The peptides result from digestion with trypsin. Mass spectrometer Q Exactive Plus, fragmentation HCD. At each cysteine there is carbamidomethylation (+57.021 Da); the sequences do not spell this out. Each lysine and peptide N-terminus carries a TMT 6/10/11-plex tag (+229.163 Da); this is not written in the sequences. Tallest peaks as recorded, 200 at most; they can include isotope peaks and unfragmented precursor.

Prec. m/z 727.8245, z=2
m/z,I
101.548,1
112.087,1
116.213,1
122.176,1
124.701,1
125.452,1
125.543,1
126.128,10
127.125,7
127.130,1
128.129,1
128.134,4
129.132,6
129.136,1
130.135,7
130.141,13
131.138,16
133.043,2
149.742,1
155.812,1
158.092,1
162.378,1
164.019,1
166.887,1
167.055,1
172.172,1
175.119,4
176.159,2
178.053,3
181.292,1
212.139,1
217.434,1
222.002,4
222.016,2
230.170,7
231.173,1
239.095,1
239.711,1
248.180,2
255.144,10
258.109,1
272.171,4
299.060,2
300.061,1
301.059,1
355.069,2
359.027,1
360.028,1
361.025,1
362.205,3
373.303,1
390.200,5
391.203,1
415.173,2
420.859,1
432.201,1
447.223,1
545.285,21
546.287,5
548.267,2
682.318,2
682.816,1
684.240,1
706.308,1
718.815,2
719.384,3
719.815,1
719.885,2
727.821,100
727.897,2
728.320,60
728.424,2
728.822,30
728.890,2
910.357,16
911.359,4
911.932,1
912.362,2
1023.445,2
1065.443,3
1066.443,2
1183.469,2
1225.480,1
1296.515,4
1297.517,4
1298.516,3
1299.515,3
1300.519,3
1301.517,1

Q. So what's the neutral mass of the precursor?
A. 1453.634 Da [(m/z − 1.00728) × 2].

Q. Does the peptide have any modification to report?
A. No, there is none to report.

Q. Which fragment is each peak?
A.
112.087 → immonium R-17
126.128 → tag reporter
127.125 → tag reporter
127.130 → tag reporter
128.129 → tag reporter
128.134 → tag reporter
129.132 → tag reporter
129.136 → tag reporter
130.135 → tag reporter
130.141 → tag reporter
131.138 → tag reporter
133.043 → immonium C(cam)
158.092 → y1-17
175.119 → y1
230.170 → whole tag
231.173 → whole tag isotope
255.144 → y2-17
272.171 → y2
362.205 → a1
390.200 → b1
391.203 → b1 isotope
415.173 → y3-17
432.201 → y3
447.223 → b2
545.285 → y4
546.287 → y4 isotope
548.267 → b3
718.815 → prec-18^2
727.821 → prec^2
728.320 → prec^2 isotope
728.822 → prec^2 2nd isotope
910.357 → b6
911.359 → b6 isotope
912.362 → b6 2nd isotope
1023.445 → b7
1065.443 → y9
1066.443 → y9 isotope
1183.469 → b8

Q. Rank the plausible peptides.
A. CGTCSDLCPR (very high, 99%)

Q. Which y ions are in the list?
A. y1, y2, y3, y4 and y9.

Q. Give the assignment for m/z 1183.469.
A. The identity of the m/z 1183.469 peak is b8: the first 8 residues (CGTCSDLC), charge 1+.